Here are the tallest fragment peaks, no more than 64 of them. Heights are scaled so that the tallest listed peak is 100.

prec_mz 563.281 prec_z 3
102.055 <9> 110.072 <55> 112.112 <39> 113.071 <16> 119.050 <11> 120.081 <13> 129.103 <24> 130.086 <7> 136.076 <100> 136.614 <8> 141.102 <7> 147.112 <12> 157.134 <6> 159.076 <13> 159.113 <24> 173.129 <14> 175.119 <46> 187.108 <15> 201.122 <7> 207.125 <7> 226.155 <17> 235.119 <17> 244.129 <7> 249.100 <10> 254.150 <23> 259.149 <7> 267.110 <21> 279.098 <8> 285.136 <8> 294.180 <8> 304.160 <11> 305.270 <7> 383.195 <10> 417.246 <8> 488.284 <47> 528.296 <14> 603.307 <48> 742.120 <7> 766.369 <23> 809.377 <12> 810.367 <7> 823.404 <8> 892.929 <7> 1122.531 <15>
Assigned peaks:
- Imm-E, 102.055
- Imm-H, 110.072
- Imm-Y, 136.076
- a2, 159.113
- int SI-CO, 173.129
- y1, 175.119
- b2, 187.108
- int SI, 201.122
- int EH, 267.110
- int YD, 279.098
- y2, 304.160
- y3, 417.246
- y4, 488.284
- y5, 603.307
- y6, 766.369
- b7, 809.377
- y9, 1122.531
Peptide candidates:
#1 VSIEHENIYDAIER (confident)
Elemental formula: C73H114N20O26
Monoisotopic mass: 1686.8213 Da
Intensity explained: 59%
Backbone bonds with an ion: 9 of 13
From protein: FadR family transcriptional regulator (H16_B0126, Q0K4Z2)
Location: 209-222
Precursor neutral mass: 1686.821 Da
Order not shown by the fragments: V1-S2, I3-H5, E6-N7

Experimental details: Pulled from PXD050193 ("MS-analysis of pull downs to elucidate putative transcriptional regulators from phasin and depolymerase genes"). The sample was sourced from Cupriavidus necator H16. Sample conditions: strain: Re2058/pCB113 (derived from H16); material: promoter pull-down eluate from crude protein extract; medium: mineral salts medium with canola oil and urea; treatment: promoter DNA pull-down. Cleaved with trypsin. For these measurements the instrument was Q Exactive HF. Peaks come from MaxQuant's processed lists, in which most multiply charged fragments are given as 1+.